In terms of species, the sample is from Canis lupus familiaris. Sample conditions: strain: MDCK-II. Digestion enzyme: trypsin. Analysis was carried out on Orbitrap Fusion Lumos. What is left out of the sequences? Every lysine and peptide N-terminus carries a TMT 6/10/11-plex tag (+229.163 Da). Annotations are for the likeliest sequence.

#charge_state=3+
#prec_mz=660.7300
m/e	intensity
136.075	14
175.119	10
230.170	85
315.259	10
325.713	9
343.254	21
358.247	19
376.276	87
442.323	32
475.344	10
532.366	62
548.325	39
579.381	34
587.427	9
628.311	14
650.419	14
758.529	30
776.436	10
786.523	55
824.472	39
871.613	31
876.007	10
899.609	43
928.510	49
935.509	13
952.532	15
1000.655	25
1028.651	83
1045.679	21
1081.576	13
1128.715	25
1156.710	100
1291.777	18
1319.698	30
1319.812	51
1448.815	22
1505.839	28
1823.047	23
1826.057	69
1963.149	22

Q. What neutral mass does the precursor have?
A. Neutral mass = 3 × (m/z − 1.00728) = 1979.168 Da.

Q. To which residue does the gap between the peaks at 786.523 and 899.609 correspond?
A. A residue mass of 113.084, that of leucine or isoleucine (L/I), matches the observed gap of 113.086.

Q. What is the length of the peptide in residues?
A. The peptide is 11 residues long.

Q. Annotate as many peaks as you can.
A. 136.075 is Imm-Y, 230.170 is intact tag, 358.247 is b2++, 376.276 is y1+, 475.344 is y2+, 532.366 is y3+, 587.427 is b1+, 758.529 is a3+, 786.523 is b3+, 824.472 is y5+, 871.613 is a4+, 899.609 is b4+, 935.509 is y6-NH3+, 952.532 is y6+, 1000.655 is a5+, 1028.651 is b5+, 1081.576 is y7+, 1128.715 is a6+, 1156.710 is b6+, 1448.815 is b8+, 1505.839 is b9+

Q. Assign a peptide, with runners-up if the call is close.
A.
  KQALEQYEGVK, probability 0.99

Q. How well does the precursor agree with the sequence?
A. Theoretical m/z 660.7293; mass error +1.1 ppm.

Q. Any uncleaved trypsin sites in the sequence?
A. It contains 1, located after K1.

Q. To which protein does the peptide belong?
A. Switch-associated protein 70 (SWAP70, A0A8C0MEP0), residues 511 to 521.